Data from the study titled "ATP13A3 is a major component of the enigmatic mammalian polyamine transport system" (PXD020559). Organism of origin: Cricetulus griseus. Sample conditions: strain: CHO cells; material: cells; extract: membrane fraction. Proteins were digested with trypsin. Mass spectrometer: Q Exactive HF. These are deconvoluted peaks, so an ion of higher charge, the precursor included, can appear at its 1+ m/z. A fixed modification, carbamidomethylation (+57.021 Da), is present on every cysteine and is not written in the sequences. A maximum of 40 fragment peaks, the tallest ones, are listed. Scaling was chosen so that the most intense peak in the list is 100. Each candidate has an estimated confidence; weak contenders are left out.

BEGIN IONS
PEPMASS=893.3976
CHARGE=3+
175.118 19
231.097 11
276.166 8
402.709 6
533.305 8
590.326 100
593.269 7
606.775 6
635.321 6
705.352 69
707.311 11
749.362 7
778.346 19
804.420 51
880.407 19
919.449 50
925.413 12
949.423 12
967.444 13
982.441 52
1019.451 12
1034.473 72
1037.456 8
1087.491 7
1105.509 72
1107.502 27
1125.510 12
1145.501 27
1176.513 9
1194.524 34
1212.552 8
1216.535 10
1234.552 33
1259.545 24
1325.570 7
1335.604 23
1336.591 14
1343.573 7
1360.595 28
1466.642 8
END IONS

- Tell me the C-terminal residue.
  It is arginine (R).

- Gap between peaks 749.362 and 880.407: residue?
  Gap 131.045: methionine (M), residue mass 131.040.

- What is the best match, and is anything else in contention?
  - LQQHQNMSSASMTEADDVDGGSLTR - 99%

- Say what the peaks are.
  175.118 is y1 | 231.097 is int(TE) | 276.166 is y2 | 402.709 is y8^2 | 533.305 is y5 | 590.326 is y6 | 606.775 is b11^2 | 635.321 is b5 | 705.352 is y7 | 749.362 is b6 | 804.420 is y8 | 880.407 is b7 | 919.449 is y9 | 949.423 is b8-18 | 967.444 is b8 | 1034.473 is y10 | 1037.456 is b9-17 | 1087.491 is y11-18 | 1105.509 is y11 | 1107.502 is b10-18 | 1125.510 is b10 | 1194.524 is b11-18 | 1212.552 is b11 | 1216.535 is y12-18 | 1234.552 is y12 | 1325.570 is b12-18 | 1335.604 is y13 | 1343.573 is b12 | 1466.642 is y14

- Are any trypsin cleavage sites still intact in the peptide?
  No, none.

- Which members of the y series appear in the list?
  y1, y2, y5, y6, y7, y8, y9, y10, y11, y12, y13 and y14.

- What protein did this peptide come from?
  Exocyst complex component 1 (H671_1g3558, A0A061IHG8), residues 547 to 571; the same sequence is also encoded elsewhere (other genes: 1).

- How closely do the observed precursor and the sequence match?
  The error is +0.1 ppm relative to the theoretical m/z of 893.3975.